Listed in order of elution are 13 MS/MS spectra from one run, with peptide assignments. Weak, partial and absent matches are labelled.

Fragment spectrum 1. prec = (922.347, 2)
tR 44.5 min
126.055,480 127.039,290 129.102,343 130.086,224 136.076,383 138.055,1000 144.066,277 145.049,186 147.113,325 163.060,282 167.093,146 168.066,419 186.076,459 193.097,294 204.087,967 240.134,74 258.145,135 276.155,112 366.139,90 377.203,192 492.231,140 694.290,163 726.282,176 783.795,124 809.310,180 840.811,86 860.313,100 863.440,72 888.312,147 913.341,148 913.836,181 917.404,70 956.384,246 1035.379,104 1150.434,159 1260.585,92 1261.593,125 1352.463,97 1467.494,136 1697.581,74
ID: YNDGDEH[Carbamidomethyl]FDSDDTEK (weak, 55%); else YNDGD[Carbamidomethyl]EHFDSDDTEK (very weak, 10%); else YNDGDE[Carbamidomethyl]HFDSDDTEK (very weak, 10%); else something unlisted (very weak, 25%)
Too few site-determining ions to place the modification firmly.
Peak annotations for the leading candidate:
- 147.11: y1
- 276.16: y2
- 377.20: y3
- 492.23: y4
- 694.29: y6
- 809.31: y7
- 956.38: y8
- 726.28: y12^2+
- 783.80: y13^2+
- 840.81: y14^2+
- 888.31: b7
- 1035.38: b8
- 1352.46: b11
- 1467.49: b12
- 1697.58: b14
- 129.10: y1-18
- 130.09: y1-17
- 258.15: y2-18
- 860.31: a7
- 913.34: p-18^2+
- 913.84: p-17^2+
- 136.08: Y immonium

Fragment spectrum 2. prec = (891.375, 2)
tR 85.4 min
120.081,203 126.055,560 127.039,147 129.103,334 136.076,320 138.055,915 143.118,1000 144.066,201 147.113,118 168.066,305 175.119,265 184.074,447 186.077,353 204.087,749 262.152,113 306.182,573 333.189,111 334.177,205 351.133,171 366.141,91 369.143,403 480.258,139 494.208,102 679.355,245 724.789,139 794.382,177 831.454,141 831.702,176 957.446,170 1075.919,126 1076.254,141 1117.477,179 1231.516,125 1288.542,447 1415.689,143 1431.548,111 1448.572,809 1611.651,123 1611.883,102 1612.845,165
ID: [Carbamidomethyl]-IYC[Carbamidomethyl]GNC[Carbamidomethyl]YDAQFASR (moderate, 65%); else something unlisted (very weak, 35%)
Peak annotations:
- 175.12: y1
- 262.15: y2
- 333.19: y3
- 480.26: y4
- 679.36: y6
- 794.38: y7
- 957.45: y8
- 1117.48: y9
- 1231.52: y10
- 1288.54: y11
- 1448.57: y12
- 724.79: y12^2+
- 334.18: b2
- 494.21: b3
- 1431.55: b11-18
- 143.12: a1
- 306.18: a2
- 120.08: F immonium
- 136.08: Y immonium

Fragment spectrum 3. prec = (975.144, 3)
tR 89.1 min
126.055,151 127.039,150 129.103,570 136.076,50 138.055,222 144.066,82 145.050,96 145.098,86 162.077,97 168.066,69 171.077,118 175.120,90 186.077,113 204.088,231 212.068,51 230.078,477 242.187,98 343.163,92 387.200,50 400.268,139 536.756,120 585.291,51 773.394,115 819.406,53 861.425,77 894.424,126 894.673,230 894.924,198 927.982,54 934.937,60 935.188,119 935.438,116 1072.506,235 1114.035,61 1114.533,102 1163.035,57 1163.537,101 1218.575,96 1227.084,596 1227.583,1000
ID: DNLKPEGEFQQPEQEEWRPADRPK (strong, 90%)
Mods: none
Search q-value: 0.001
Peak annotations:
- 400.27: y3
- 819.41: y13^2+
- 1114.04: y18^2+
- 1227.08: y20^2+
- 230.08: b2
- 343.16: b3
- 129.10: y1-18
- 1218.58: y20-17^2+
- 212.07: b2-18
- 1114.53: y18^2+ 13C
- 1227.58: y20^2+ 13C

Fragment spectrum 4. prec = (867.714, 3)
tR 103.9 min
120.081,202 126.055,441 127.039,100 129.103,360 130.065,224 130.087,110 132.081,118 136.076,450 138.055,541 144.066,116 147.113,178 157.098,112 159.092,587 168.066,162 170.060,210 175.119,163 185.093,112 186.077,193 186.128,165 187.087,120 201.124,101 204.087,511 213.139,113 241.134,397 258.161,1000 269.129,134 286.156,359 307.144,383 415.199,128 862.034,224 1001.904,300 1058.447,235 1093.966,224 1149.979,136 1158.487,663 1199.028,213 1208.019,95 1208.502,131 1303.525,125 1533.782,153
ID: WVEALNNNYH[Carbamidomethyl]SQC[Carbamidomethyl]FNC[Carbamidomethyl]TVC[Carbamidomethyl]K (very weak, 35%); else something unlisted (moderate, 65%)
Peak annotations:
- 147.11: y1
- 307.14: y2
- 1303.53: y10
- 1001.90: y15^2+
- 1058.45: y16^2+
- 1093.97: y17^2+
- 1158.49: y18^2+
- 1208.02: y19^2+
- 286.16: b2
- 415.20: b3
- 129.10: y1-18
- 130.09: y1-17
- 1149.98: y18-17^2+
- 258.16: a2
- 862.03: p-17^3+
- 201.12: int(TV)
- 120.08: F immonium
- 136.08: Y immonium
- 159.09: W immonium

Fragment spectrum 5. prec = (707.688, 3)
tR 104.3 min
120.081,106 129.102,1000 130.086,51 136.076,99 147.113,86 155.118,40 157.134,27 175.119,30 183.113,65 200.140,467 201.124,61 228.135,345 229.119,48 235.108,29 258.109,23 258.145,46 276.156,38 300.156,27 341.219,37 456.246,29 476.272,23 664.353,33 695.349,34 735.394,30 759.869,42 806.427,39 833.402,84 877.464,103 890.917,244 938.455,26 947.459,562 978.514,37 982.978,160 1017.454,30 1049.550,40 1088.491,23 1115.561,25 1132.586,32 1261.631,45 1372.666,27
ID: not identified

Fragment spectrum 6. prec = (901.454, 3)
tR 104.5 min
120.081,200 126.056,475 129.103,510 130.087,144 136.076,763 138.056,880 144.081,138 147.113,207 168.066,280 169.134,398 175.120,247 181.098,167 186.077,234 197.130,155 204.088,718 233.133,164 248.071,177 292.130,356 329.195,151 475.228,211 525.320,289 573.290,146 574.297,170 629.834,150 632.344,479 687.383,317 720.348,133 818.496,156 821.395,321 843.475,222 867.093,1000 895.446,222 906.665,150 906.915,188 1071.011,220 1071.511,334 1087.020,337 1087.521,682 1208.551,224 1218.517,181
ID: [Carbamidomethyl]-VTNKPHPQGEIIIGGDC[Carbamidomethyl]VAEGYYK (very weak, 15%); else VTNKPH[Carbamidomethyl]PQGEIIIGGDC[Carbamidomethyl]VAEGYYK (very weak, 10%); else something unlisted (moderate, 75%)
Too few site-determining ions to place the modification firmly.
Peak annotations for the leading candidate:
- 147.11: y1
- 1218.52: y11
- 573.29: b10^2+
- 629.83: b11^2+
- 130.09: y1-17
- 129.10: a1
- 895.45: p-18^3+
- 136.08: Y immonium

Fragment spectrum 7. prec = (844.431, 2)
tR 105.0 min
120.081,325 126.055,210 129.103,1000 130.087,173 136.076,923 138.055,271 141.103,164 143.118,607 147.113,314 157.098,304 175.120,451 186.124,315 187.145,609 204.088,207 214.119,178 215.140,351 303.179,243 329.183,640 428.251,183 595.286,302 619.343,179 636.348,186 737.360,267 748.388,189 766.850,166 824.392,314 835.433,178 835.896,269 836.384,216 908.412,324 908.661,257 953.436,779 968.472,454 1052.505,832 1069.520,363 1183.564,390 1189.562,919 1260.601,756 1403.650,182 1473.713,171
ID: TINVAHVEYQTEQR (very strong, 99%)
Mods: none
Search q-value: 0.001
Peak annotations:
- 175.12: y1
- 303.18: y2
- 824.39: y6
- 953.44: y7
- 1052.51: y8
- 1189.56: y9
- 595.29: y9^2+
- 1260.60: y10
- 1473.71: y12
- 737.36: y12^2+
- 215.14: b2
- 329.18: b3
- 428.25: b4
- 636.35: b6
- 187.15: a2
- 186.12: int(NV-28)
- 214.12: int(NV)
- 136.08: Y immonium

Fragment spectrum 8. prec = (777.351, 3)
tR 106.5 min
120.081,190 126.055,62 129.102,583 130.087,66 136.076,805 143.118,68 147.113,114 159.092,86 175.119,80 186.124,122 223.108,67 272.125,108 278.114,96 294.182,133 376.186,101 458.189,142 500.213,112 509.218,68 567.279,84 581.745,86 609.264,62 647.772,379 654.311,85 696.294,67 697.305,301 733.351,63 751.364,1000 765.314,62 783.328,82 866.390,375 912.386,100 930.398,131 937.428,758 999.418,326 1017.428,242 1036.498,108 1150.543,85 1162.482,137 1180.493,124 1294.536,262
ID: [Carbamidomethyl]-VDAEHSSFSYNVADPSTGDFK (weak, 60%); else VD[Carbamidomethyl]AEHSSFSYNVADPSTGDFK (very weak, 10%); else something unlisted (very weak, 30%)
Too few site-determining ions to place the modification firmly.
Peak annotations for the leading candidate:
- 147.11: y1
- 294.18: y2
- 567.28: y5
- 654.31: y6
- 751.36: y7
- 376.19: y7^2+
- 866.39: y8
- 937.43: y9
- 1036.50: y10
- 1150.54: y11
- 272.13: b2
- 609.26: b5
- 696.29: b6
- 783.33: b7
- 930.40: b8
- 1017.43: b9
- 509.22: b9^2+
- 1180.49: b10
- 1294.54: b11
- 647.77: b11^2+
- 697.31: b12^2+
- 130.09: y1-17
- 733.35: y7-18
- 765.31: b7-18
- 912.39: b8-18
- 999.42: b9-18
- 500.21: b9-18^2+
- 1162.48: b10-18
- 581.75: b10-18^2+
- 129.10: a1
- 278.11: int(YN)
- 458.19: int(PSTGD)
- 120.08: F immonium
- 136.08: Y immonium

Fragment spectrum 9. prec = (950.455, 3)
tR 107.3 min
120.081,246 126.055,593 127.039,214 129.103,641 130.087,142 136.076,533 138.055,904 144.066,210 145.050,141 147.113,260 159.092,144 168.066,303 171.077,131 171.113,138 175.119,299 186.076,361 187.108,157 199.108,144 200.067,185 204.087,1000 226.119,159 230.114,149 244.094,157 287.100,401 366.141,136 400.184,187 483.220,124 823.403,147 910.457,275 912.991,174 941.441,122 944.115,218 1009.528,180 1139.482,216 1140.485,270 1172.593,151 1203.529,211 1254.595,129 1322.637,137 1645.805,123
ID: ESHYDTGKN[Deamidated]GIPTSSTYVAEESALYK via the M+1 peak (weak, 60%); else something unlisted (weak, 40%)
Peak annotations:
- 147.11: y1
- 910.46: y8
- 1009.53: y9
- 1172.59: y10
- 1645.81: y15
- 823.40: y15^2+
- 1203.53: b11
- 129.10: y1-18
- 130.09: y1-17
- 944.12: p-18^3+
- 136.08: Y immonium

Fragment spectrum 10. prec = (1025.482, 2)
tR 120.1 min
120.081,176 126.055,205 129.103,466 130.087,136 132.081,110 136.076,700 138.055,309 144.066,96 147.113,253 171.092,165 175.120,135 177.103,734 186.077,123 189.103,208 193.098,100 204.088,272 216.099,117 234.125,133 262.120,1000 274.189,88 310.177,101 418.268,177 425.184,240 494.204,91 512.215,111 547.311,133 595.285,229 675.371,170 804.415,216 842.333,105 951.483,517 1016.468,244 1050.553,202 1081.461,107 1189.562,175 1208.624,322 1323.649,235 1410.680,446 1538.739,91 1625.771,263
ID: [Carbamidomethyl]-FGYSQSDGTVFEQEGTLK (moderate, 65%); else something unlisted (very weak, 35%)
Peak annotations:
- 147.11: y1
- 418.27: y4
- 547.31: y5
- 675.37: y6
- 804.42: y7
- 951.48: y8
- 1050.55: y9
- 1208.62: y11
- 1323.65: y12
- 1410.68: y13
- 1538.74: y14
- 1625.77: y15
- 262.12: b2
- 425.18: b3
- 512.22: b4
- 842.33: b7
- 129.10: y1-18
- 130.09: y1-17
- 494.20: b4-18
- 1081.46: b10-18
- 177.10: a1
- 234.13: a2
- 1016.47: p-18^2+
- 216.10: int(SQ)
- 120.08: F immonium
- 136.08: Y immonium

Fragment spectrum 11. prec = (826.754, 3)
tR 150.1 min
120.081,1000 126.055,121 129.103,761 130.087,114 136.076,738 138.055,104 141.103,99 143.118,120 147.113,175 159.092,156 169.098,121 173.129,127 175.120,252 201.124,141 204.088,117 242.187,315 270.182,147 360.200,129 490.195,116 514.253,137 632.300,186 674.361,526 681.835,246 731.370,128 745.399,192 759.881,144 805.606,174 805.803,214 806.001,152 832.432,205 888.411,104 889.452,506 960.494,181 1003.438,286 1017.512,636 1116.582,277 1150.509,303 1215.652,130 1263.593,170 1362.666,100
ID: no confident match

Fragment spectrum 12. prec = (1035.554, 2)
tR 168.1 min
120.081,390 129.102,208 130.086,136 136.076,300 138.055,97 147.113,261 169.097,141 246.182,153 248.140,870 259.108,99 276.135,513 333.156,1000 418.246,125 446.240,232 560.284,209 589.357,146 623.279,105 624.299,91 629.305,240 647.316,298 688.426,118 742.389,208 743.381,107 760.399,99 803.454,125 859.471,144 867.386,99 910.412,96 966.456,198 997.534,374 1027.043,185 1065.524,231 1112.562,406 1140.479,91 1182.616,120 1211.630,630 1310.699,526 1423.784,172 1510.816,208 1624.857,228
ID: [Carbamidomethyl]-AFGLNSLVVDGHDVTELVK (moderate, 70%); else something unlisted (very weak, 30%)
Peak annotations:
- 147.11: y1
- 246.18: y2
- 589.36: y5
- 688.43: y6
- 803.45: y7
- 997.53: y9
- 1112.56: y10
- 1211.63: y11
- 1310.70: y12
- 1423.78: y13
- 1510.82: y14
- 1624.86: y15
- 276.14: b2
- 333.16: b3
- 446.24: b4
- 560.28: b5
- 647.32: b6
- 760.40: b7
- 859.47: b8
- 129.10: y1-18
- 130.09: y1-17
- 629.31: b6-18
- 742.39: b7-18
- 743.38: b7-17
- 248.14: a2
- 418.25: a4
- 1027.04: p-17^2+
- 120.08: F immonium

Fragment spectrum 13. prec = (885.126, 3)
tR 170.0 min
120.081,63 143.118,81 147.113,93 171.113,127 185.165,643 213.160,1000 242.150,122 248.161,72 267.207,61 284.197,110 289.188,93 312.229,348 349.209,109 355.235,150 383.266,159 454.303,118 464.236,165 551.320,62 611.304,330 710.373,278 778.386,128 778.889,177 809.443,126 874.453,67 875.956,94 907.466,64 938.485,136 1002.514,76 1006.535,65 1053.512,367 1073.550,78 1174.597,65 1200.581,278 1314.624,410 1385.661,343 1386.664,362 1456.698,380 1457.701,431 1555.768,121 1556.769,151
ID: QGHGALITEVLTEETAQDEDIIAAK via the M+1 peak (strong, 90%)
Mods: none
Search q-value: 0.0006
Peak annotations:
- 147.11: y1
- 289.19: y3
- 874.45: y8
- 1002.51: y9
- 1073.55: y10
- 1174.60: y11
- 907.47: b9
- 1006.54: b10

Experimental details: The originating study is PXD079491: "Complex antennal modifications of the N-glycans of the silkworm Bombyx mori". Origin (species): Bombyx mori. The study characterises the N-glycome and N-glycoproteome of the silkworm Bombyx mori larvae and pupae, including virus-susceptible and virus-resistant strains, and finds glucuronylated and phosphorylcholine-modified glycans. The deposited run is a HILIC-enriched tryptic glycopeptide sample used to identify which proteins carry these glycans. Conditions of this sample: extract: HILIC glycopeptide enrichment, trypsin in-solution digest. For digestion, trypsin was used. The measurements used Q Exactive HF as the mass spectrometer and HCD for fragmentation.